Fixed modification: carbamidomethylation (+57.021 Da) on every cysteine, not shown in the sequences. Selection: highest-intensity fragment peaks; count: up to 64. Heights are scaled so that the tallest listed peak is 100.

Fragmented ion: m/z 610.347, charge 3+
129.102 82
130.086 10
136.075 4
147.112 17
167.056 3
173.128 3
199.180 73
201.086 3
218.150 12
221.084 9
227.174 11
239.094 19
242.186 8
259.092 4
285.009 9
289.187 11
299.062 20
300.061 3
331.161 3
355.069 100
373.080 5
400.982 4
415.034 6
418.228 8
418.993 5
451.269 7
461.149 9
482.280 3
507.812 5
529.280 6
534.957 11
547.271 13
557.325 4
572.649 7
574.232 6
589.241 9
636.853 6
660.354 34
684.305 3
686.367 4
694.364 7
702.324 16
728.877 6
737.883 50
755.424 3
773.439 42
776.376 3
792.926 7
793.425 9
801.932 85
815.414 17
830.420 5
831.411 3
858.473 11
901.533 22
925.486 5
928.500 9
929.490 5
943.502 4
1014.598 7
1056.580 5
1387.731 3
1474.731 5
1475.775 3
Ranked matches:
1. LIKSDEEIKILEEAAK - 99%
PTMs: none
Molecular formula: C81H141N19O28
Theoretical neutral mass: 1828.0193 Da
Matched intensity: 69%
Backbone bonds with an ion: 15 of 15
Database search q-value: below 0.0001
From protein: Aminopeptidase (BATR1942_10545, A0ABM5LYU6)
Marked peaks: y14^2+ (801.932) | y1-H2O (129.102) | a2 (199.180) | y13^2+ (737.883) | y7 (773.439) | y6 (660.354) | y8 (901.533) | b7 (815.414) | y1 (147.112) | y5 (547.271) | y2 (218.150) | y3 (289.187) | b2 (227.174) | y14^3+ (534.957) | y15^2+ (858.473) | y1-NH3 (130.086) | b8 (928.500) | y14-NH3^2+ (793.425) | internal SDEE (461.149) | internal IK (242.186) | y4 (418.228) | y8^2+ (451.269) | y15^3+ (572.649) | y12^2+ (694.364) | y14-H2O^2+ (792.926) | y13-H2O^2+ (728.877) | y11^2+ (636.853) | b9 (1056.580) | y9^2+ (507.812) | internal EE (259.092) | b6 (686.367) | b5 (557.325) | internal KSD (331.161) | y12 (1387.731) | y7-H2O (755.424) | internal EA (201.086)

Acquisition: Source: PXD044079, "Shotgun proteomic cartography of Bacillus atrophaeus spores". organism=Bacillus atrophaeus ATCC 9372. Conditions of this sample: strain: ATCC 9372; material: spores; extract: SDS-PAGE single band, trypsin digest. The protein sample was treated with trypsin for digestion. Data acquired on Q Exactive HF.